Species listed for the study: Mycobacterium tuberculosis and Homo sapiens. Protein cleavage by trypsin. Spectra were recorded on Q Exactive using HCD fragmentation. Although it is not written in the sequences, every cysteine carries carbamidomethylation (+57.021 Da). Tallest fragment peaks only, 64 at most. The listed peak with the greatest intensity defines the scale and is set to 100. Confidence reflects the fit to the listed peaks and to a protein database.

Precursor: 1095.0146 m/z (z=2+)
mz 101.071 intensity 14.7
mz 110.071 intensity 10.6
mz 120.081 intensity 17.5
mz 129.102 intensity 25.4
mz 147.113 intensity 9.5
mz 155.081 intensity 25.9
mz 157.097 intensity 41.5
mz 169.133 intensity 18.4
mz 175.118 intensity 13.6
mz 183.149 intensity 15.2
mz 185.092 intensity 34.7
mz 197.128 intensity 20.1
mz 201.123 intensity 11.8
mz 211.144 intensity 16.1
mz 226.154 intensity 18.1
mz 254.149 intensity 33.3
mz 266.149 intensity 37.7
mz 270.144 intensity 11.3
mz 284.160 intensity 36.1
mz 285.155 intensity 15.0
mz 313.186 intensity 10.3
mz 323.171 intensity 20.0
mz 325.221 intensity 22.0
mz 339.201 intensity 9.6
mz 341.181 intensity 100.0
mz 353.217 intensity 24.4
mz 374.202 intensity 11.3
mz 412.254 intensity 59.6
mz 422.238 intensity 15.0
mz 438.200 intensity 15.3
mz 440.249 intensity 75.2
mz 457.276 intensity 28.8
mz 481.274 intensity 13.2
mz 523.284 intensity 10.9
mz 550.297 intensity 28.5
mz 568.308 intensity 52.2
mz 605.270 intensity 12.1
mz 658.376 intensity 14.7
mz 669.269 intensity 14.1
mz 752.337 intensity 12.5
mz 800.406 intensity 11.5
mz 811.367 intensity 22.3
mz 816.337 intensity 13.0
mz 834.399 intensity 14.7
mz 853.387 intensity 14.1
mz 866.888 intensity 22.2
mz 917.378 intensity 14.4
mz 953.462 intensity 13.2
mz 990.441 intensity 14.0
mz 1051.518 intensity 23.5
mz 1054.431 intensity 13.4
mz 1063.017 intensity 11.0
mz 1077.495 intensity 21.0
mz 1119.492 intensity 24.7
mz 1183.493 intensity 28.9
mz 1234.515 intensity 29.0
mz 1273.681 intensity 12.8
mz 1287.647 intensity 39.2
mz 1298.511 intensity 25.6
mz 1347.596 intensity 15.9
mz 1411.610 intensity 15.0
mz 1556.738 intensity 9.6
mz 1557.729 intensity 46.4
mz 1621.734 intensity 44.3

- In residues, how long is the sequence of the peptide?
  Length: 20 residues.

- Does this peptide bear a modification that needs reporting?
  Yep: deamidation on N10 and oxidation on M18.

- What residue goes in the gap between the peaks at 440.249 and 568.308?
  It works out to 128.059, which fits glutamine (Q) (residue mass 128.059).

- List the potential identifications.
  SPVGVQPILN[+0.9840]EHTFCAGM[+15.9949]SK, probability 0.99

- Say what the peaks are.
  * 101.071 = imm Q
* 110.071 = imm H
* 120.081 = imm F
* 129.102 = y1-H2O
* 147.113 = y1
* 157.097 = a2
* 169.133 = int PV-CO
* 183.149 = int PI-CO
* 185.092 = b2
* 197.128 = int PV
* 211.144 = int PI
* 254.149 = int PVG
* 266.149 = b3-H2O
* 284.160 = b3
* 285.155 = int GVQ
* 313.186 = a4
* 323.171 = b4-H2O
* 339.201 = int QPI
* 341.181 = b4
* 353.217 = int PVGV
* 374.202 = y4-CH4SO
* 412.254 = a5
* 422.238 = b5-H2O
* 438.200 = y4
* 440.249 = b5
* 481.274 = int PVGVQ
* 550.297 = b6-H2O
* 568.308 = b6
* 605.270 = y6-CH4SO
* 669.269 = y6
* 752.337 = y7-CH4SO
* 811.367 = y14++
* 816.337 = y7
* 853.387 = y8-CH4SO
* 866.888 = y15-NH3++
* 917.378 = y8
* 990.441 = y9-CH4SO
* 1063.017 = prec-CH4SO++
* 1119.492 = y10-CH4SO
* 1183.493 = y10
* 1234.515 = y11-CH4SO
* 1298.511 = y11
* 1347.596 = y12-CH4SO
* 1557.729 = y14-CH4SO
* 1621.734 = y14

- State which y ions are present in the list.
  y1, y4, y6, y7, y8, y10, y11 and y14.

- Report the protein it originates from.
  Haptoglobin (HP, P00738, Homo sapiens), residues 326 to 345.